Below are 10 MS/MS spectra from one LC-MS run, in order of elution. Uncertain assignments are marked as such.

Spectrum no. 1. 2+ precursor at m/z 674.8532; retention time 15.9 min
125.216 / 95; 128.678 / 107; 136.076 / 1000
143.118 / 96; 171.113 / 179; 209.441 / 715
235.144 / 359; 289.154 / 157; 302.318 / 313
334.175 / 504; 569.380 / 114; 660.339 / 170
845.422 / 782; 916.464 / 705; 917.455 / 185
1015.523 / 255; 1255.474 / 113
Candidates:
* VAYVAGGAAQNTAR 0.90
Formula: C57H93N19O19
Precursor mass error: +1.7 ppm
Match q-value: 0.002
Ions assigned: 136.08 [imm. Y], 143.12 [a2], 171.11 [b2], 334.18 [b3], 660.34 [y6], 845.42 [y9], 916.46 [y10], 1015.52 [y11]

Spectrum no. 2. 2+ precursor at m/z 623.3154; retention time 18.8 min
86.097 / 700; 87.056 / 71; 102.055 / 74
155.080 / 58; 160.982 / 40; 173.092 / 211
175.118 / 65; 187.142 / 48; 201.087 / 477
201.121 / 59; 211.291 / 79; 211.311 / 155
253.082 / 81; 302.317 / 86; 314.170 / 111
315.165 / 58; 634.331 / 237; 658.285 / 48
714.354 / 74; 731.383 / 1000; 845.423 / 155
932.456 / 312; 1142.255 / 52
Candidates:
* AEISNPPAYGAR 0.99
Formula: C54H84N16O18
Precursor mass error: +1.0 ppm
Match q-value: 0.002
Ions assigned: 86.10 [imm. L/I], 87.06 [imm. N], 102.06 [imm. E], 173.09 [a2], 175.12 [y1], 201.09 [b2], 201.12 [IS internal], 314.17 [b3], 315.17 [ISN internal], 634.33 [y6], 714.35 [y7-NH3], 731.38 [y7], 845.42 [y8], 932.46 [y9]

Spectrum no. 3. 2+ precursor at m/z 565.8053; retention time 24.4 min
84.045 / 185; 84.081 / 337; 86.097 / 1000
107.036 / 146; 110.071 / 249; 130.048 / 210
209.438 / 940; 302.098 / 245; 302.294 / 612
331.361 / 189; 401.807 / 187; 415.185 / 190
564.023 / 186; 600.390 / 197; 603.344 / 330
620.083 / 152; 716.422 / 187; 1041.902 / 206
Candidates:
* DGELLVGQTAK 0.90
Formula: C48H83N13O18
Precursor mass error: -1.6 ppm
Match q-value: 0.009
Ions assigned: 84.05 [imm. E-H2O], 84.08 [imm. K-NH3], 86.10 [imm. L/I], 302.10 [b3], 415.19 [b4], 603.34 [y6], 716.42 [y7]

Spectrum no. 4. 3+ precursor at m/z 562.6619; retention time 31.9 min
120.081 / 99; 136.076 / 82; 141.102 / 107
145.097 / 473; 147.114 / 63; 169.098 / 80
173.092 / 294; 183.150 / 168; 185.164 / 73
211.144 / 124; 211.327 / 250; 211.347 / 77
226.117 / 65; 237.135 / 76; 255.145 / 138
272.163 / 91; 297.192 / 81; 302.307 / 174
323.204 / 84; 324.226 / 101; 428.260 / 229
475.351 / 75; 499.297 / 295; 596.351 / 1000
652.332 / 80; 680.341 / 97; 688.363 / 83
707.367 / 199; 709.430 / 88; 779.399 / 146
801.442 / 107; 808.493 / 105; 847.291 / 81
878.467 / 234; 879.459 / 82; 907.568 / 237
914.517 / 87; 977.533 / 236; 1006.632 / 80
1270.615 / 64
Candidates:
* TALEGAHVVVIPAGVPR 0.99
Formula: C76H128N22O21
Precursor mass error: +0.8 ppm
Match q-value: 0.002
Ions assigned: 141.10 [PA-CO internal], 145.10 [a2], 169.10 [PA internal], 173.09 [b2], 183.15 [IP-CO internal], 211.14 [IP internal], 226.12 [PAG internal], 237.14 [HV internal], 255.15 [y2-NH3], 428.26 [y4], 499.30 [y5], 596.35 [y6], 680.34 [b7], 709.43 [y7], 779.40 [b8], 808.49 [y8], 878.47 [b9], 907.57 [y9], 977.53 [b10], 1006.63 [y10]

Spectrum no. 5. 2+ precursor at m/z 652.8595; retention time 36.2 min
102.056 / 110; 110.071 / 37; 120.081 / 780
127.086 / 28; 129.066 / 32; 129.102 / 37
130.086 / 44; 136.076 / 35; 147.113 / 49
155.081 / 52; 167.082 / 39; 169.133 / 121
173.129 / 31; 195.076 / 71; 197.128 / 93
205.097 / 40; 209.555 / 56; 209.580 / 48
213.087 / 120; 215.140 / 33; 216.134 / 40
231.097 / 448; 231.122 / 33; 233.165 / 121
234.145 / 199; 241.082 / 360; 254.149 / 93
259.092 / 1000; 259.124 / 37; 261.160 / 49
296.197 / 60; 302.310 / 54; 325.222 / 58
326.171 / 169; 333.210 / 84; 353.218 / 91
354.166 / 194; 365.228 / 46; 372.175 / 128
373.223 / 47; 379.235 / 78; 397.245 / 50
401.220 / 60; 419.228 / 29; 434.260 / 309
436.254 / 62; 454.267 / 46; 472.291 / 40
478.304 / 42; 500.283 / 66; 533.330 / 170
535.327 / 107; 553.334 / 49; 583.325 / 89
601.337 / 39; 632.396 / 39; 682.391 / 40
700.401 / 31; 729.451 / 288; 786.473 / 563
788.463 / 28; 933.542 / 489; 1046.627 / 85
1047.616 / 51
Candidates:
* EEIFGPVVTVSK 0.99
Formula: C60H97N13O19
Precursor mass error: +1.6 ppm
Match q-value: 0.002
Ions assigned: 102.06 [a1], 120.08 [imm. F], 127.09 [GP-CO internal], 129.10 [y1-H2O], 130.09 [y1-NH3], 147.11 [y1], 155.08 [GP internal], 169.13 [PV-CO internal], 197.13 [PV internal], 205.10 [FG internal], 216.13 [y2-H2O], 231.10 [a2], 233.17 [IF-CO internal], 234.15 [y2], 241.08 [b2-H2O], 254.15 [GPV internal], 259.09 [b2], 261.16 [IF internal], 296.20 [PVV internal], 333.21 [y3], 353.22 [GPVV internal], 354.17 [b3-H2O], 365.23 [y7(2+)], 372.18 [b3], 397.25 [PVVT internal], 401.22 [FGPV internal], 434.26 [y4], 533.33 [y5], 632.40 [y6], 729.45 [y7], 786.47 [y8], 933.54 [y9], 1046.63 [y10]

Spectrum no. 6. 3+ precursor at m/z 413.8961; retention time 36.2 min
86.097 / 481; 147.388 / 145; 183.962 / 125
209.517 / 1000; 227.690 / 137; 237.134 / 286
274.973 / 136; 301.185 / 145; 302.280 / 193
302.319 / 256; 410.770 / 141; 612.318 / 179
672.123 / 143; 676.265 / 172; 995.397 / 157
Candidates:
* VHLFDIDVPGK 0.90
Formula: C58H90N14O16
Precursor mass error: +0.4 ppm
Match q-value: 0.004
Ions assigned: 86.10 [imm. L/I], 237.13 [b2], 301.19 [y3], 612.32 [b5]

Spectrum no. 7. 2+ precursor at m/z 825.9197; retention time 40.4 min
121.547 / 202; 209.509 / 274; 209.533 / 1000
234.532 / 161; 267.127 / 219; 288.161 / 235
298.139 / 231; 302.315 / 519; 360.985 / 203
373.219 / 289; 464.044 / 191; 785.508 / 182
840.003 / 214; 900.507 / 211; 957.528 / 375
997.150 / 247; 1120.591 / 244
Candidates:
* DTVSQYGDLSVLPTR 0.90
Formula: C71H115N19O26
Precursor mass error: -0.7 ppm
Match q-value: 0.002
Ions assigned: 298.14 [b3-H2O], 373.22 [y3], 900.51 [y8], 957.53 [y9], 1120.59 [y10]

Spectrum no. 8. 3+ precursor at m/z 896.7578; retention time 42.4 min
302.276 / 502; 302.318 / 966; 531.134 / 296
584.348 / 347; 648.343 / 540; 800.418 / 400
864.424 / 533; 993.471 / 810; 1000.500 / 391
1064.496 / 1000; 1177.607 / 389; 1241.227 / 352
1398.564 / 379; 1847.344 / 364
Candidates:
* IENHQGVENFDDILAETDGVM(ox)VAR 0.60
Ions assigned: 584.35 [y6-CH4SO], 648.34 [y6], 864.42 [y8], 993.47 [y9], 1000.50 [y10-CH4SO], 1064.50 [y10], 1177.61 [y11]

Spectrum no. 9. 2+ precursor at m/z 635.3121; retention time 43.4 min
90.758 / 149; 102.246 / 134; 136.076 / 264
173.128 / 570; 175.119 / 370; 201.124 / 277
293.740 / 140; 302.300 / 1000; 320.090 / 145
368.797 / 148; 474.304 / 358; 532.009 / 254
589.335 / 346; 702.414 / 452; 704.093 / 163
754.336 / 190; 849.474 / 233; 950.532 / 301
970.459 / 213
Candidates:
* DGM(ox)TFLDLSVR 0.99
Formula: C54H88N14O19S
Precursor mass error: +2.0 ppm
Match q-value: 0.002
Ions assigned: 175.12 [y1], 320.09 [b3], 474.30 [y4], 589.34 [y5], 702.41 [y6], 849.47 [y7], 950.53 [y8]

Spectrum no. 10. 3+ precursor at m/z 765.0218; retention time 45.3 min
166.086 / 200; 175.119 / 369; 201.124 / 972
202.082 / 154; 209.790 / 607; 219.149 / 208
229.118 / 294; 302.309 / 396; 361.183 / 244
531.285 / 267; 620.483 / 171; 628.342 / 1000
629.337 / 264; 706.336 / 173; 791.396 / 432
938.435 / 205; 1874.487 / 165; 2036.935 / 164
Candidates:
* DLYSNIVM(ox)SGGTTM(ox)YPGIADR 0.90
Formula: C97H153N25O35S2
Precursor mass error: +1.5 ppm
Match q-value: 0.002
Ions assigned: 175.12 [y1], 201.12 [a2], 202.08 [SN internal], 229.12 [b2], 361.18 [y3], 531.29 [y5], 628.34 [y6], 706.34 [b6], 791.40 [y7], 938.44 [y8]

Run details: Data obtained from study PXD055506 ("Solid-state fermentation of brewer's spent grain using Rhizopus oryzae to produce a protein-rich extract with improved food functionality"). Species listed for the study: Hordeum vulgare and Rhizopus arrhizus. Sample details: treatment: solid-state fermentation with Rhizopus oryzae; material: brewer's spent grain. Enzyme used for proteolysis: trypsin. Spectra were acquired by HCD fragmentation; the instrument was Q Exactive HF.